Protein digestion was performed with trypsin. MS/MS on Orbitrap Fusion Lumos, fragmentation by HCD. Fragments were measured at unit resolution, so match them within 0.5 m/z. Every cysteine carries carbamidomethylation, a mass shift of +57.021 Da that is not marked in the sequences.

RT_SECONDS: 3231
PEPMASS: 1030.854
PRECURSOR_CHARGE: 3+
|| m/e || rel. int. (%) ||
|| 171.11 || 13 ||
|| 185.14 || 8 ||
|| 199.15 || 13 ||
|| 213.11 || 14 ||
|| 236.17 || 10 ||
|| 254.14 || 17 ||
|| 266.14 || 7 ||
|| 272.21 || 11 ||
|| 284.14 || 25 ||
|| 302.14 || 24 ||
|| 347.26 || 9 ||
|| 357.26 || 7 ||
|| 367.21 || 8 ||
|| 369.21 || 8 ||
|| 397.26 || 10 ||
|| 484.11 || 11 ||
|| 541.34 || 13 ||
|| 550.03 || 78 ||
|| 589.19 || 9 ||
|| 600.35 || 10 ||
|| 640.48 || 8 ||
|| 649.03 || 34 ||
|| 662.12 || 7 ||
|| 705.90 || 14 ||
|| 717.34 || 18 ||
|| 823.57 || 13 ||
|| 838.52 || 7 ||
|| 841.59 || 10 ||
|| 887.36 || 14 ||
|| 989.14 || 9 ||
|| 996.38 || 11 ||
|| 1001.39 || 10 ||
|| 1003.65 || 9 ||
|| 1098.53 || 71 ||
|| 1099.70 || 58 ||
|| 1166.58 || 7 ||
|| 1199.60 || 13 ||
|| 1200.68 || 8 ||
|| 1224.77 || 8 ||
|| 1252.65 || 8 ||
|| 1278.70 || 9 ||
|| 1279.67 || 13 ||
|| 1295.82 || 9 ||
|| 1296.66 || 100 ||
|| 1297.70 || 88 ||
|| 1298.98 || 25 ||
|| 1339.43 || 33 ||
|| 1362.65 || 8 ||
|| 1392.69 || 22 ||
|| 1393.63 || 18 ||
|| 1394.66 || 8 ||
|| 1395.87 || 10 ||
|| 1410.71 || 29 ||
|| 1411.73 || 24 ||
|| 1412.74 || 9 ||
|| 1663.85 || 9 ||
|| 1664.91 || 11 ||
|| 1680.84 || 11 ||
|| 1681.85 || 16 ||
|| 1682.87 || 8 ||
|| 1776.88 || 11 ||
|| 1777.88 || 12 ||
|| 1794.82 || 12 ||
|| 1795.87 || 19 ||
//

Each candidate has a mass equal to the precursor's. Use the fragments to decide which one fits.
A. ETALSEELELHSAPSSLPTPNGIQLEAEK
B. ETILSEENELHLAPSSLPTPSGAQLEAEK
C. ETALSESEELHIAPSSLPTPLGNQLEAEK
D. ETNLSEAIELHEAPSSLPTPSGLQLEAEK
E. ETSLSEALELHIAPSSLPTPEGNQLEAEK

A (ETALSEELELHSAPSSLPTPNGIQLEAEK). Matched ions (b and y): 21 for A, 8 for B, 18 for C, 5 for D and 6 for E.

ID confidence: confident, 99%
Fragment annotation: b2-H2O+ (213.11), b3-H2O+ (284.14), b3+ (302.14), y3+ (347.26), b4-H2O+ (397.26), y10++ (550.03), y5+ (589.19), y11++ (600.35), y12++ (649.03), y6+ (717.34), b16++ (841.59), y9+ (1001.39), y10+ (1098.53), y10+ iso1 (1099.70), y22++ (1166.58), y11+ (1199.60), y11+ iso1 (1200.68), b11+ (1252.65), y12-H2O+ (1278.70), y12-NH3+ (1279.67), y12+ (1296.66), y12+ iso1 (1297.70), y13-NH3+ or b13-H2O+ (1392.69), b13+ (1410.71), b13+ iso1 (1411.73), y16-NH3+ or b16-H2O+ (1663.85), y16+ (1680.84), b16+ (1681.85), b16+ iso1 (1682.87), b17-H2O+ (1776.88), b17-H2O+ iso1 (1777.88), b17+ (1794.82)